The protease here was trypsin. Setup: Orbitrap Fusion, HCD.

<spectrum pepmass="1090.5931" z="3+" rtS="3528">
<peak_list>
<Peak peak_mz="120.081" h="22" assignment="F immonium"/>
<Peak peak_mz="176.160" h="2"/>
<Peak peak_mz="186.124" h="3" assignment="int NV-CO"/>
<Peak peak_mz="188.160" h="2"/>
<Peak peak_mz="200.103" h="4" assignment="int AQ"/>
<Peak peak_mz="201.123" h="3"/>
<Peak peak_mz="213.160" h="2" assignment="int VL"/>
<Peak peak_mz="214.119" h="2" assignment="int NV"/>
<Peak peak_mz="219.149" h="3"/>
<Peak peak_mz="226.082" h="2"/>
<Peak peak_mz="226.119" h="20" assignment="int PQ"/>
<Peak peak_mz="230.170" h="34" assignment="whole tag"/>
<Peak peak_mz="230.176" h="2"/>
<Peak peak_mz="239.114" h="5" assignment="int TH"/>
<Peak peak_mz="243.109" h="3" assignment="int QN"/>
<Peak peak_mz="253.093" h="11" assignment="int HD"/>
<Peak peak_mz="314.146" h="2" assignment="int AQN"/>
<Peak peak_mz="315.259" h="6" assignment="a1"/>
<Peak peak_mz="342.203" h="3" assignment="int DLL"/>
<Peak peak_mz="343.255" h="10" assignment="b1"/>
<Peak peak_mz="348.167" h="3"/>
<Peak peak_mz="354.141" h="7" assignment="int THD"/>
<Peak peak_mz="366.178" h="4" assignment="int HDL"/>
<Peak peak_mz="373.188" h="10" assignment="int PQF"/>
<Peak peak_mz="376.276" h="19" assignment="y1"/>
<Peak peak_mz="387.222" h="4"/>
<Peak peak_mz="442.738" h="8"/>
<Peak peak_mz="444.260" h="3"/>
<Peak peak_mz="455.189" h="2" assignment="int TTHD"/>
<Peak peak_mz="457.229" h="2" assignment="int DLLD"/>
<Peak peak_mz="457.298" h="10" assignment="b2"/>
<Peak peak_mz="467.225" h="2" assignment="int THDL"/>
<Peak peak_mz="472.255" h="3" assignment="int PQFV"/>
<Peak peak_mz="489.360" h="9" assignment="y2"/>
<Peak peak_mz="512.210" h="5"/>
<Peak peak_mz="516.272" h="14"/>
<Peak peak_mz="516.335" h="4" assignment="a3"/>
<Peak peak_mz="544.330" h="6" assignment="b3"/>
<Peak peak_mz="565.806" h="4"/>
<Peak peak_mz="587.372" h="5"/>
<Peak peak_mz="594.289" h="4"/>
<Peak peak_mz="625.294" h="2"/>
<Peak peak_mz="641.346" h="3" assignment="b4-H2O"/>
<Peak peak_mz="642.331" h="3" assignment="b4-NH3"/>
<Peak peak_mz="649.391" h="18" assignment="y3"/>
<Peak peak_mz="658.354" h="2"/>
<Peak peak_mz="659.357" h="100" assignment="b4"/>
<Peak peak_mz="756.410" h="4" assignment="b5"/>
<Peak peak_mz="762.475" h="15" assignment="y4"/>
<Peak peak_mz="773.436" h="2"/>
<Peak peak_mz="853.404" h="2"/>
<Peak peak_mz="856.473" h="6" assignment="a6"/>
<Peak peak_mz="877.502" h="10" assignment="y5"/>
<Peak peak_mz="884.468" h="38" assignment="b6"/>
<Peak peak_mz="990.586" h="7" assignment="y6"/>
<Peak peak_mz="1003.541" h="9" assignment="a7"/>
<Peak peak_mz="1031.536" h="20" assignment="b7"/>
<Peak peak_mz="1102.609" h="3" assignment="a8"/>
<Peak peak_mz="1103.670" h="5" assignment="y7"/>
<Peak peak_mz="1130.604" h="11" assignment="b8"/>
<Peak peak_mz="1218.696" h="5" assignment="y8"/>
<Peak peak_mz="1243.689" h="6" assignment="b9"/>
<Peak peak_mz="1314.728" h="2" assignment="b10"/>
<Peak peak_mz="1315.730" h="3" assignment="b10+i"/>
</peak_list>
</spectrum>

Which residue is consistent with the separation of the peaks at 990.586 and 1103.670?
Gap of 113.084 observed, consistent with residue mass 113.084 for leucine or isoleucine (L/I).

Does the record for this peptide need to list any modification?
Modified: yes (a TMT 6/10/11-plex tag on the N-terminus, carbamidomethylation on C23 and a TMT 6/10/11-plex tag on K25).

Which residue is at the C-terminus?
Lysine, i.e. K.

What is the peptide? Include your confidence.
[TMT6plex]-LNSDPQFVLAQNVGTTHDLLDIC[Carbamidomethyl]LK[TMT6plex] (99%)

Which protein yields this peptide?
Bleomycin hydrolase (Blmh, P70645), residues 18 to 42.

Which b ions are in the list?
b1, b2, b3, b4, b5, b6, b7, b8, b9 and b10.

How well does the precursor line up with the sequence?
Taking 1090.5917 as the calculated m/z, the error equals +1.3 ppm.

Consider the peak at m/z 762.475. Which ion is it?
The identity of the m/z 762.475 peak is y4: the last 4 residues (ICLK), charge 1+.